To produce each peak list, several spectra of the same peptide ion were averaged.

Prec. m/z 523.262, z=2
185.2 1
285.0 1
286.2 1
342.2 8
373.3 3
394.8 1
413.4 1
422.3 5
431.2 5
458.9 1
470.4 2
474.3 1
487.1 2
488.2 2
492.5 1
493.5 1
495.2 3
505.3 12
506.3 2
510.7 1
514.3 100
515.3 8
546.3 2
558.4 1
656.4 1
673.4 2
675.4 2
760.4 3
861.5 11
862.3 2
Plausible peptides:
#1 LATSDNAPEK (99%)
Modifications: none
Elemental formula: C43H72N12O18
Protein: Nucleoporin nup146 (nup146, Q09847)
Protein's organism: Schizosaccharomyces pombe
Fragment assignments: 514.3 (prec-H2O++), 861.5 (y8), 431.2 (y8++), 422.3 (y8-H2O++), 760.4 (y7)

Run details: Source organism: Schizosaccharomyces pombe. Fragmentation mode: CID. MS2 resolution: low (0.5 m/z tolerance).